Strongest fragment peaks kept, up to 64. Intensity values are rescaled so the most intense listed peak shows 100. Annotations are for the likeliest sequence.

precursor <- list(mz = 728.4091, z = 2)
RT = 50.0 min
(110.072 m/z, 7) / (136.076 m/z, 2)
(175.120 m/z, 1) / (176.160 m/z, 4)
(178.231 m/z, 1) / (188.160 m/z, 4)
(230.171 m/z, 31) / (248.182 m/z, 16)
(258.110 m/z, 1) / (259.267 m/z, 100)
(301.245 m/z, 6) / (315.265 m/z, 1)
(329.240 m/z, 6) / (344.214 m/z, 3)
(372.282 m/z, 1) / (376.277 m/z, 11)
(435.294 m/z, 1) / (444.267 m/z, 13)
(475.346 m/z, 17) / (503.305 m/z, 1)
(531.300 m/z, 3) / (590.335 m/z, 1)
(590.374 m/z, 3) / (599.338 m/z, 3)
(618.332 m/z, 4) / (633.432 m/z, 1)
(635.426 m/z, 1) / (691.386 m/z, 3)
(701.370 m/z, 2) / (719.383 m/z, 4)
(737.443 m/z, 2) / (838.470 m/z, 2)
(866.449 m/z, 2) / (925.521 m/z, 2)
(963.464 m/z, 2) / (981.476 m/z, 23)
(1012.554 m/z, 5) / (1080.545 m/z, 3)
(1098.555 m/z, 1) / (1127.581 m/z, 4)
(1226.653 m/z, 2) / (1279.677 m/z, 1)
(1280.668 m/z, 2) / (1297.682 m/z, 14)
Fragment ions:
  230.171 intact tag
  981.476 b7+
  475.346 y2+
  444.267 b2+
  376.277 y1+
  301.245 a1+
  329.240 b1+
  1012.554 y7+
  618.332 b4+
  719.383 b5+
  1127.581 y8+
  531.300 b3+
  590.374 y3+
  1080.545 b8+
  691.386 a5+
  866.449 b6+
  737.443 y4+
  925.521 y6+
  963.464 b7-H2O+
  701.370 b5-H2O+
  503.305 a3+
  590.335 a4+
Matches: {"[TMT6plex]-VDSSTFN[Deamidated]VK[TMT6plex]": "99%"}
Formula: C59[13C]8H108N12[15N]2O21; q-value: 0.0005; From protein: Large ribosomal subunit protein uL1 (rplA, Q06797); Location: 224-232

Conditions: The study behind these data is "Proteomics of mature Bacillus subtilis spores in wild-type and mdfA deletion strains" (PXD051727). The sample is from Bacillus subtilis PY79. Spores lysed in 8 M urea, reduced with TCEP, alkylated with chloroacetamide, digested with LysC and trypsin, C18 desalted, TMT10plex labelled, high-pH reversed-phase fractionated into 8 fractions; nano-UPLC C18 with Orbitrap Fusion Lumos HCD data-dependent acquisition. Recorded for this sample: strain: PY79; material: mature spores; extract: high pH reversed-phase peptide fraction; fraction: 4. Enzymatic digestion was performed using trypsin.